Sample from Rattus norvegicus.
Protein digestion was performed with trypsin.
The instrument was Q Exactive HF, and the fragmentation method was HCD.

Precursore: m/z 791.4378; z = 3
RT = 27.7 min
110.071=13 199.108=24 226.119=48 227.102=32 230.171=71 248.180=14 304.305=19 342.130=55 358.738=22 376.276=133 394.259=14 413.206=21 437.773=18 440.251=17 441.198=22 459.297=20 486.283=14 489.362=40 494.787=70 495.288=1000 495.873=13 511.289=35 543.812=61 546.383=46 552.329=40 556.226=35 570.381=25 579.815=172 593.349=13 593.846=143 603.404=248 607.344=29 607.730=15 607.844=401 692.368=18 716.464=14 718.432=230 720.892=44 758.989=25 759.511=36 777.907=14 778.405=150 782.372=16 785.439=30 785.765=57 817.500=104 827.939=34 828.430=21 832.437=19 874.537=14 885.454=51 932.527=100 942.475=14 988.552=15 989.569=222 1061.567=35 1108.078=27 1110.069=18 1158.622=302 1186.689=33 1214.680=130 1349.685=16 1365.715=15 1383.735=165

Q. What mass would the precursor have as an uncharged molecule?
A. The value is 2371.292 Da, the product of (m/z − 1.00728) and 3.

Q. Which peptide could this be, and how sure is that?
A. (+229.16)-K(+229.16)EASDPQPEDVDGGLK(+229.16)
Est. probability: 0.99
Also possible: none

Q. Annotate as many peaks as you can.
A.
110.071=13 [n/a] 199.108=24 [internal PE-28] 226.119=48 [internal PQ] 227.102=32 [internal PE] 230.171=71 [whole tag] 248.180=14 [n/a] 304.305=19 [n/a] 342.130=55 [internal PED] 358.738=22 [b2^2+] 376.276=133 [y1] 394.259=14 [b3^2+] 413.206=21 [n/a] 437.773=18 [b4^2+] 440.251=17 [n/a] 441.198=22 [internal PEDV] 459.297=20 [n/a] 486.283=14 [b5-18^2+] 489.362=40 [y2] 494.787=70 [n/a] 495.288=1000 [b5^2+] 495.873=13 [n/a] 511.289=35 [n/a] 543.812=61 [b6^2+] 546.383=46 [y3] 552.329=40 [n/a] 556.226=35 [internal PEDVD] 570.381=25 [n/a] 579.815=172 [y9^2+] 593.349=13 [n/a] 593.846=143 [n/a] 603.404=248 [y4] 607.344=29 [n/a] 607.730=15 [n/a] 607.844=401 [b7^2+] 692.368=18 [y11^2+] 716.464=14 [n/a] 718.432=230 [y5] 720.892=44 [b9^2+] 758.989=25 [n/a] 759.511=36 [a3] 777.907=14 [n/a] 778.405=150 [b10^2+] 782.372=16 [n/a] 785.439=30 [precursor-18^3+] 785.765=57 [precursor-17^3+] 817.500=104 [y6] 827.939=34 [b11^2+] 828.430=21 [n/a] 832.437=19 [n/a] 874.537=14 [b4] 885.454=51 [b12^2+] 932.527=100 [y7] 942.475=14 [b14^2+] 988.552=15 [n/a] 989.569=222 [b5] 1061.567=35 [y8] 1108.078=27 [n/a] 1110.069=18 [n/a] 1158.622=302 [y9] 1186.689=33 [a7] 1214.680=130 [b7] 1349.685=16 [n/a] 1365.715=15 [y11-18] 1383.735=165 [y11]